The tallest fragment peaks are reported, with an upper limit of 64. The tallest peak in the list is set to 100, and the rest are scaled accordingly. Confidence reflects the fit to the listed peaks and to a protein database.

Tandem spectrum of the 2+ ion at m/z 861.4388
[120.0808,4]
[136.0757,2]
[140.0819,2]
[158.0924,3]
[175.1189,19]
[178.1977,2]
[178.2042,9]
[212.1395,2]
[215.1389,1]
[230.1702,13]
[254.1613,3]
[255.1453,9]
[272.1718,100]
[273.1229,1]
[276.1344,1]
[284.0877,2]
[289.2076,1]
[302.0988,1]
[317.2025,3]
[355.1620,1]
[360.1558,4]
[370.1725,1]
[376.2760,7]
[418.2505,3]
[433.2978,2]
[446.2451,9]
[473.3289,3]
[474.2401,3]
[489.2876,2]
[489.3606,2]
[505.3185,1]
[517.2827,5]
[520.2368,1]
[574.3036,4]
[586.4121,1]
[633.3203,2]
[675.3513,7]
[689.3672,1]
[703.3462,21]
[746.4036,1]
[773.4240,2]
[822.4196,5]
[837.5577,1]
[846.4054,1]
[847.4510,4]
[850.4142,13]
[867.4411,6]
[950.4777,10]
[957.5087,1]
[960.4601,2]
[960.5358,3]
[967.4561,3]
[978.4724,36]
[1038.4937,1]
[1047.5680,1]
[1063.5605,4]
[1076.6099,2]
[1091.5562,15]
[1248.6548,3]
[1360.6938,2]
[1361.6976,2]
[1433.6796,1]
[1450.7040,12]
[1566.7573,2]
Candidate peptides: {"(tmt)-SEAGEFQLPFDPR": "very high"}
PTMs: a TMT 6/10/11-plex tag on the N-terminus
Monoisotopic mass: 1720.8623 Da
Bonds covered: 10 of 12
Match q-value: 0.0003
Protein: Protein-glutamine gamma-glutamyltransferase K (Tgm1, Q9JLF6)
Location: 227-239
Species: Mus musculus
Peak identities: F immonium 120.0808; y_1-NH3 158.0924; y_1 175.1189; cleaved tag 230.1702; y_2-H2O 254.1613; y_2-NH3 255.1453; y_2 272.1718; int. FQ 276.1344; a_1 289.2076; b_1 317.2025; int. PFD 360.1558; y_3-NH3 370.1725; a_2 418.2505; b_2 446.2451; a_3 489.2876; b_3 517.2827; b_4 574.3036; a_5 675.3513; b_5 703.3462; a_6 822.4196; b_6 850.4142; a_7 950.4777; b_7-H2O 960.4601; b_7 978.4724; a_8 1063.5605; b_8 1091.5562; b_11-NH3 1433.6796; b_11 1450.7040

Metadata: The sample was prepared from Mus musculus. The proteins were cleaved with trypsin. Recorded with HCD fragmentation (instrument: Orbitrap Fusion Lumos).